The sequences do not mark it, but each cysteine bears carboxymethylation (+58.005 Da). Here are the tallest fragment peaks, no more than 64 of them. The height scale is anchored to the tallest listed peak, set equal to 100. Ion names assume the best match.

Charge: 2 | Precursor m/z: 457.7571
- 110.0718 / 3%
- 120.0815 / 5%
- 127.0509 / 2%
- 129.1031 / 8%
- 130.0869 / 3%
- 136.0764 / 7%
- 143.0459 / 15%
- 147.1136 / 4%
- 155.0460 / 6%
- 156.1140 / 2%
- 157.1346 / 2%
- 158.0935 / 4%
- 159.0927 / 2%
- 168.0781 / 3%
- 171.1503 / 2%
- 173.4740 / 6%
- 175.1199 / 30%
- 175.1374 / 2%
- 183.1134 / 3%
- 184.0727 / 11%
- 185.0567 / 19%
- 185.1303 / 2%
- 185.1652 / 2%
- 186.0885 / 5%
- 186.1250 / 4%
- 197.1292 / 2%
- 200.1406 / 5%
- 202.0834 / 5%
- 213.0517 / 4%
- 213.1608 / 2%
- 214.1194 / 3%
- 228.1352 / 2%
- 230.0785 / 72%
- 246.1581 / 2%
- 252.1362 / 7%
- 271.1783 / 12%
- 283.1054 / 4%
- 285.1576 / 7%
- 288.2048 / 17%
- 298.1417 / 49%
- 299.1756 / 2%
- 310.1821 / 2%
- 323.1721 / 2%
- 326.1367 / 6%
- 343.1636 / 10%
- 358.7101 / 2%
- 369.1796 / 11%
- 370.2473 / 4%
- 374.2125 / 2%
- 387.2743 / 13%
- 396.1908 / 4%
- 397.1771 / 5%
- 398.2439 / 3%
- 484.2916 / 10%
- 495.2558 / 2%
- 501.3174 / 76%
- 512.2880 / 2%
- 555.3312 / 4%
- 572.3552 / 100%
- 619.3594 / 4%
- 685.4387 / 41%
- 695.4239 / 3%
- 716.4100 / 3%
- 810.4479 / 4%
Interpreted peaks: y1 +R at 175.12; y2 +L at 288.20; y3 +V at 387.27; y5 +GG at 501.32; y6 +A at 572.36; b4 at 343.16; y1-NH3 at 158.09; y2-NH3 at 271.18; y3-NH3 at 370.25; y5-NH3 at 484.29; y6-NH3 at 555.33; y9-NH3 at 810.45; b5-H2O at 396.19; int(VL-CO) at 185.17; int(AGG) at 186.09; int(VL) at 213.16; int(GGV) at 214.12; int(AGGV) at 285.16
Peptide matches:
1. SSAPAGGVLR - very high, 98%
Bond coverage: 5 of 9
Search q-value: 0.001
Protein: Golgin A7 family member B (GOLGA7B, A0A4X1U4R9)
Taxon: Sus scrofa

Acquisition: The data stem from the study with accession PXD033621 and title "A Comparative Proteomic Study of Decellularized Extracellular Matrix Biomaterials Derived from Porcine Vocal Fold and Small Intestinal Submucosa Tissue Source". The biological source of the sample is Sus scrofa. Recorded for this sample: material: vocal fold; treatment: decellularized. The proteins were cleaved with trypsin. Instrument = Orbitrap Fusion.